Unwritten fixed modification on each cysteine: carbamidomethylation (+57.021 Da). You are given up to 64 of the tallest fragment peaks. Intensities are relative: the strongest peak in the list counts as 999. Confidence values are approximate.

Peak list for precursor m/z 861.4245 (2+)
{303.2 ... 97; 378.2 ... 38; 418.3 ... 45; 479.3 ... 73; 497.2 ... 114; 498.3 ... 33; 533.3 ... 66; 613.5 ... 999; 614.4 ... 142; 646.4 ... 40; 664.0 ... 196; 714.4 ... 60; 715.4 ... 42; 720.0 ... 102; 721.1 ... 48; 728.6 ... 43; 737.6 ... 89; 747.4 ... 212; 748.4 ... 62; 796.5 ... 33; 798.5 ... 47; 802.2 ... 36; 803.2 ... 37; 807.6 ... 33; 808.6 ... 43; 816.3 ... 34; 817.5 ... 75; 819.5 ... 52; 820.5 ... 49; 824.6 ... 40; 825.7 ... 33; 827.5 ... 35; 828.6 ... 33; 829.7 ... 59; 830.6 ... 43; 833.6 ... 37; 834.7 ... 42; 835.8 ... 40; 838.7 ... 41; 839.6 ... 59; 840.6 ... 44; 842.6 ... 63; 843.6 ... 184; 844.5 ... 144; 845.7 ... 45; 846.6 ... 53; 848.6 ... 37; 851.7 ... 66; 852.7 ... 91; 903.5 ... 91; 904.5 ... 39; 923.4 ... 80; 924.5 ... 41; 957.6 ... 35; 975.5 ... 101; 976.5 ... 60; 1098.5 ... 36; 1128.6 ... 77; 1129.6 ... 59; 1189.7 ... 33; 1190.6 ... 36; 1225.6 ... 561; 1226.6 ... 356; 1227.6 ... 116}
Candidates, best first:
  FTFTPPQGVTIDDQR - firm, 99%
Modifications: none
Precursor mass error: -4.4 ppm
Matched intensity: 62%
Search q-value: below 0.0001
Peak labels:
y2: 303.2
b3-H2O: 378.2
y3: 418.3
b4-H2O: 479.3
b4: 497.2
b4 isotope: 498.3
y4: 533.3
y11(2+): 613.5
y5: 646.4
y12(2+): 664.0
y13(2+): 737.6
y6: 747.4
y6 isotope: 748.4
b7: 819.5
precursor-H2O(2+): 852.7
y8: 903.5
y8 isotope: 904.5
b9-H2O: 957.6
b9: 975.5
b9 isotope: 976.5
y10: 1128.6
y10 isotope: 1129.6
b11: 1189.7
y11: 1225.6
y11 isotope: 1226.6

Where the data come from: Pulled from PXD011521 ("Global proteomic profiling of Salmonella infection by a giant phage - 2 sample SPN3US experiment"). Enzyme used for proteolysis: trypsin. Instrument = LTQ Orbitrap Velos. Expect fragment mass errors of up to 0.5 m/z.